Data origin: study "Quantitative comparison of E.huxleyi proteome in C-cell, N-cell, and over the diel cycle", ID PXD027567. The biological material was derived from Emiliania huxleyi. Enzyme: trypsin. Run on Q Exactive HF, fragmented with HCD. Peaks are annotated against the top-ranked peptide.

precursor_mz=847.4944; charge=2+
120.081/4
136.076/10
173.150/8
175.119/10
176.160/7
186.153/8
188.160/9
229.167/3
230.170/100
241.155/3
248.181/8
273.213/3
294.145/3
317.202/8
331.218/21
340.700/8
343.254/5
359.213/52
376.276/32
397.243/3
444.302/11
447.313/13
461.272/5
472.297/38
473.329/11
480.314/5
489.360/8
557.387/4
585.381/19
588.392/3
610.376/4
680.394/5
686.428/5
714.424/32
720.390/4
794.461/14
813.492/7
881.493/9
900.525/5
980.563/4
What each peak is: 376.276 y1+ +K[TMT6plex], 447.313 y2+ +A, 610.376 y3+ +Y, 794.461 y5+ +PS, 881.493 y6+ +S, 980.563 y7+ +V, 359.213 b1+ +[TMT6plex]-E, 472.297 b2+ +L, 585.381 b3+ +L, 714.424 b4+ +E, 813.492 b5+ +V, 900.525 b6+ +S, 331.218 a1+, 444.302 a2+, 557.387 a3+, 686.428 a4+, 136.076 immonium Y, 230.170 tag ion
Ranked matches:
- [TMT6plex]-ELLEVSPSYAK[TMT6plex] - confident, 99%
Modified residues: a TMT 6/10/11-plex tag on the N-terminus and a TMT 6/10/11-plex tag on K11
Chemical formula: C72[13C]8H130N14[15N]2O23
Theoretical neutral mass: 1692.9704 Da
Mass error: +2.3 ppm
Matched intensity: 74%
Backbone bonds with an ion: 9 of 10
Residues the ladder does not order: P7-S8